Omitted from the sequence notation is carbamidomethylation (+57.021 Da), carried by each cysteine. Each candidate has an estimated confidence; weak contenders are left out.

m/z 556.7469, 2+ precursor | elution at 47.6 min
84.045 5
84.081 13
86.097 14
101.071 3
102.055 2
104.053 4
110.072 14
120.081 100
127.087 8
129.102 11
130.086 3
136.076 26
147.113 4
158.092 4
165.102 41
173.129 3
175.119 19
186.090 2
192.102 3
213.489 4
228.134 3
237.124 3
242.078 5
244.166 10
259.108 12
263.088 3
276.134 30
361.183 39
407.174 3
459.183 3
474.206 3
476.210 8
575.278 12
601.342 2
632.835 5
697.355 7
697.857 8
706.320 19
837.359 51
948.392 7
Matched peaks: 175.12 y1 +R, 361.18 y3 +GE, 476.21 y4 +D, 575.28 y5 +V, 706.32 y6 +M, 837.36 y7 +M, 276.13 b2 +FQ, 407.17 b3 +M, 158.09 y1-NH3, 459.18 y4-NH3, 948.39 y8-NH3, 474.21 y8-H2O^2, 259.11 b2-NH3, 263.09 int MM, 84.05 Imm-E-H2O, 101.07 Imm-Q, 102.06 Imm-E, 104.05 Imm-M, 120.08 Imm-F
Call: FQMMVDGER (prob. 99%)
Elemental formula: C46H73N13O15S2
Calculated mass: 1111.4791 Da
Error: +0.2 ppm
Intensity explained: 63%
Backbone bonds with an ion: 6 of 8
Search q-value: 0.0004
Protein match: Uncharacterized protein (DPMN_031324, A0A9D4RH80)
Neutral mass: 1111.479 Da
Order not shown by the fragments: F1-Q2, G7-E8

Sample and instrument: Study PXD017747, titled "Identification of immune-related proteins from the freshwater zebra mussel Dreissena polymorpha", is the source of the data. Species of origin: Dreissena polymorpha. The protease used was trypsin. Measurements were performed with Q Exactive HF as the instrument.